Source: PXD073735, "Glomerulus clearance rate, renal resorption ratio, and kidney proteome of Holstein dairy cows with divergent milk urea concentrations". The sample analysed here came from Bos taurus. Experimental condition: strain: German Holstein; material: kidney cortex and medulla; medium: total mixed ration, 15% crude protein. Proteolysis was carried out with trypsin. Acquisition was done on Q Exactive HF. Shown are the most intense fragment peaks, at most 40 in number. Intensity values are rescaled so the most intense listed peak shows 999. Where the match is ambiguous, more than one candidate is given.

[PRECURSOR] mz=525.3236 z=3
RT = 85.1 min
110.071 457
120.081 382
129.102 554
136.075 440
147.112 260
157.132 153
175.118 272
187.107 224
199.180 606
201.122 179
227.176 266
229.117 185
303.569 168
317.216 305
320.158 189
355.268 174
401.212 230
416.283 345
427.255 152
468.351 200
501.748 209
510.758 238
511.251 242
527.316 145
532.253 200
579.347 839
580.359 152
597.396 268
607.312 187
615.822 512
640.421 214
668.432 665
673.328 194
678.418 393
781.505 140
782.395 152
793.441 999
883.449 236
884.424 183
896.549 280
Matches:
1. KLLIEALDVYVGIK: confident
PTMs: none | Error: -0.1 ppm | Bond coverage: 10 of 13 | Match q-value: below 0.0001 | Species: Bos taurus | Residues the ladder does not order: K1-L3, G12-I13
Matched peaks: 129.10 -> y(1)-H2O; 136.08 -> imm(Y); 147.11 -> y(1); 199.18 -> int. LL-CO; 201.12 -> int. LD-CO; 227.18 -> int. LL; 229.12 -> int. LD; 317.22 -> y(3); 320.16 -> int. YVG; 355.27 -> b(3); 416.28 -> y(4); 427.26 -> int. LIEA; 468.35 -> b(4); 579.35 -> y(5); 580.36 -> b(5)-NH3; 597.40 -> b(5); 668.43 -> b(6); 678.42 -> y(6); 781.51 -> b(7); 793.44 -> y(7); 896.55 -> b(8)